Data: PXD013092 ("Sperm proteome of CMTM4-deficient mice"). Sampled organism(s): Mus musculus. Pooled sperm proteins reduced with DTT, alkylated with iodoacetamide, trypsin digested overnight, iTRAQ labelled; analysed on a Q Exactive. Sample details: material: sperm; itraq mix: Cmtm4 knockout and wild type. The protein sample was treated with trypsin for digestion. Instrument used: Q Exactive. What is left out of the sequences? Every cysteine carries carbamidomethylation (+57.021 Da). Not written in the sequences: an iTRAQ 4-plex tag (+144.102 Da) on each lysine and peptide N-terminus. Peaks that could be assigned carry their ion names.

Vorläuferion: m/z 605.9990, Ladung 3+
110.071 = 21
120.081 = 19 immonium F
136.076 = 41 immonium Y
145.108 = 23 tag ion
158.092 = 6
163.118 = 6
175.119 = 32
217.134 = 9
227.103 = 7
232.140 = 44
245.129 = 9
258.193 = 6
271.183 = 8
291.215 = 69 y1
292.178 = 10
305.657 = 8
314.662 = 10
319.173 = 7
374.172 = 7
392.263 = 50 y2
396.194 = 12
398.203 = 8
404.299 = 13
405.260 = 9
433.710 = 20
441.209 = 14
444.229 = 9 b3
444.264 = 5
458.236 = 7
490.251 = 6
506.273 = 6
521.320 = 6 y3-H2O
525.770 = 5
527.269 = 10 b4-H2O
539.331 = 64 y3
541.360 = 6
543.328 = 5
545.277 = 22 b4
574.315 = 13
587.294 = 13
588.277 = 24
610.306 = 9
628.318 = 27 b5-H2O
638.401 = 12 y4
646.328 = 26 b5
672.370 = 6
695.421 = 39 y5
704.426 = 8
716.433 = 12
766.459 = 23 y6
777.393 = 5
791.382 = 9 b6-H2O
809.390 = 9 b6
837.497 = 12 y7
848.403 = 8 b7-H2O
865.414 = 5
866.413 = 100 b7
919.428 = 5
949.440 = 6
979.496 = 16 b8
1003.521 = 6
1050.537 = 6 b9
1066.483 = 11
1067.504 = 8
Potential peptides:
1. ANNTTYGLAAGVFTK [secure]
PTMs: only the fixed ones
Elemental formula: C76[13C]6H130N20[15N]2O24
Matched intensity: 58%
Bonds covered: 12 of 14
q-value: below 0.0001
From protein: Aldehyde dehydrogenase, cytosolic 1 (Aldh1a7, O35945)